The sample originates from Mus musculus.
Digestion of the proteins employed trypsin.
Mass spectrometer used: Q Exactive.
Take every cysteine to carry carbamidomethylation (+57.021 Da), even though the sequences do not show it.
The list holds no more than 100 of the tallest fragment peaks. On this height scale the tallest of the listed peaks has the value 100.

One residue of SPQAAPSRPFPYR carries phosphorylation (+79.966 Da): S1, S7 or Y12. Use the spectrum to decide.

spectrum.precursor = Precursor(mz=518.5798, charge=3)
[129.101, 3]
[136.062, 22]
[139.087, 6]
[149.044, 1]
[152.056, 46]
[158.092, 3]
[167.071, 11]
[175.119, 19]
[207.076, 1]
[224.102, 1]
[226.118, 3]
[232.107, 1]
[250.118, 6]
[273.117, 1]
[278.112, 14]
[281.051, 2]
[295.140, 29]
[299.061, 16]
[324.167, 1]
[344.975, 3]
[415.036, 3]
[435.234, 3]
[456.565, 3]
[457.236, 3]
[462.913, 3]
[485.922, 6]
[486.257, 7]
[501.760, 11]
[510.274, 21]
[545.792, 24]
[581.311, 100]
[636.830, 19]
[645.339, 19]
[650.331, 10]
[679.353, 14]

So it is S1: S[+79.9663]PQAAPSRPFPYR. The ions y8++ at 510.274, y9++ at 545.792 and y10++ at 581.311 fit S1 and not S7. A modification at S1 accounts for y8++ at 510.274, y9++ at 545.792 and y10++ at 581.311, whereas one at Y12 does not.

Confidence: very strong, 99%
Identified fragments: {"175.119": "y1", "435.234": "y3", "679.353": "y5", "510.274": "y8++", "545.792": "y9++", "581.311": "y10++", "645.339": "y11++", "462.913": "y12+++", "158.092": "y1-NH3", "501.760": "y8-NH3++", "636.830": "y11-NH3++", "295.140": "b3-H3PO4", "485.922": "p-H3PO4+++", "226.118": "int(PQ)", "486.257": "p-H3PO4+++ M+1"}